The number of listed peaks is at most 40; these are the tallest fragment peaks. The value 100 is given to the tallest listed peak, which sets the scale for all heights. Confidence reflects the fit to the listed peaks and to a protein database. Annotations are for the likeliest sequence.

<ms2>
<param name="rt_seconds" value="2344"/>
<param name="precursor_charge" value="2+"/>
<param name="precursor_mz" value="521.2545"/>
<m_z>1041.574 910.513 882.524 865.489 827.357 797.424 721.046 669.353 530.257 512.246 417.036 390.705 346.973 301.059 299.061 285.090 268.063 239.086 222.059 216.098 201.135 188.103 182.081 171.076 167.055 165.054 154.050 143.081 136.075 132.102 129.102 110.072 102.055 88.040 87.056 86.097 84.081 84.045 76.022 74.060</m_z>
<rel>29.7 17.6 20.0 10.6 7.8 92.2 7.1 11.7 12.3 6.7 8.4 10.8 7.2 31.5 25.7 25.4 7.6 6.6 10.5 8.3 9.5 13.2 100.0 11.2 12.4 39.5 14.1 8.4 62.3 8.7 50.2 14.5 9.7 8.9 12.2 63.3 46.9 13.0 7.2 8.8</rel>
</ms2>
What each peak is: 182.08: y1 | 171.08: b2-CH4SO | 512.25: parent-H2O++ | 84.05: imm. Q-NH3 | 84.08: imm. K-NH3 | 87.06: imm. N | 136.08: imm. Y
Call: SM[+15.9949]QNGVKVY (confidence 45%)
Measured neutral mass: 1040.494 Da

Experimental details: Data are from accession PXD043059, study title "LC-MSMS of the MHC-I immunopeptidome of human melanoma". In terms of species, the sample is from Homo sapiens. The workflow contained no protease digestion step. MS instrument: orbitrap.